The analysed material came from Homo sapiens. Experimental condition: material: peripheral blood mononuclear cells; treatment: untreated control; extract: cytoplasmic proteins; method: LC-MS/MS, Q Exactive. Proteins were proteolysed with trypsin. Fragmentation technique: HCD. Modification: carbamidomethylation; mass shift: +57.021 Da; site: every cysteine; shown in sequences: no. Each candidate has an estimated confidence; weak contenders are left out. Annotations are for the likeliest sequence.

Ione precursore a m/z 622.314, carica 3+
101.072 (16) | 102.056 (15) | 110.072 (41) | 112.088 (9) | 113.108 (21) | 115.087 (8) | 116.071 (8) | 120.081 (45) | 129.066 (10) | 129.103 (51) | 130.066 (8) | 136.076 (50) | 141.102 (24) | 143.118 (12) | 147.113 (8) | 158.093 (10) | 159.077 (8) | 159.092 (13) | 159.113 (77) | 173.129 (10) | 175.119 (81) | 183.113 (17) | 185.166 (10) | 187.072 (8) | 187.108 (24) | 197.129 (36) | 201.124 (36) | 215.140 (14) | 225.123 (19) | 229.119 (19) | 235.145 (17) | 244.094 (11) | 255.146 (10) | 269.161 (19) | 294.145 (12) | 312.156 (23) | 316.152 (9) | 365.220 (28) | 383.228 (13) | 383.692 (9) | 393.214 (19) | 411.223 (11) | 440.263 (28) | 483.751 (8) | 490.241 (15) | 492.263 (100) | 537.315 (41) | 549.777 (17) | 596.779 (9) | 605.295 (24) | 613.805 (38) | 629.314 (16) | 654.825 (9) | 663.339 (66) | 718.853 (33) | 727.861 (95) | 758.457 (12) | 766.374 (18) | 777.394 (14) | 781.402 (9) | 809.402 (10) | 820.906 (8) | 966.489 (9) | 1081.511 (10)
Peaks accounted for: imm(Q) at 101.072, imm(E) at 102.056, imm(H) at 110.072, imm(R-NH3) at 112.088, y1-NH3 at 158.093, imm(W) at 159.092, internal SV-CO at 159.113, internal LS-CO at 173.129, y1 at 175.119, internal LS-H2O at 183.113, internal SV at 187.108, a2 at 197.129, internal LS at 201.124, b2 at 225.123, internal VE at 229.119, internal QD at 244.094, b3-H2O at 294.145, b3 at 312.156, internal SVE at 316.152, a4 at 383.228, y5-NH3 2+ at 383.692, b4-H2O at 393.214, b4 at 411.223, y7-NH3 2+ at 483.751, y3 at 490.241, y7 2+ at 492.263, y8 2+ at 549.777, y9-NH3 2+ at 605.295, y9 2+ at 613.805, y4-NH3 at 629.314, y10-NH3 2+ at 654.825, y10 2+ at 663.339, y11-H2O 2+ at 718.853, y11 2+ at 727.861, y5-NH3 at 766.374, y12 2+ at 777.394, y13 2+ at 820.906, y7-NH3 at 966.489, y8-NH3 at 1081.511
Assignment: (-17.03)-QLSVEVQDSIHRWER
Assignment confidence: 99%
Next best: none close
Mods: cyclisation to pyroglutamate on the N-terminus | Molecular formula: C81H125N25O26 | Calculated monoisotopic mass: 1863.9228 Da | Share of listed intensity explained: 68% | Protein: Ras and Rab interactor 3 (RIN3, Q8TB24) | Precursor neutral mass: 1863.920 Da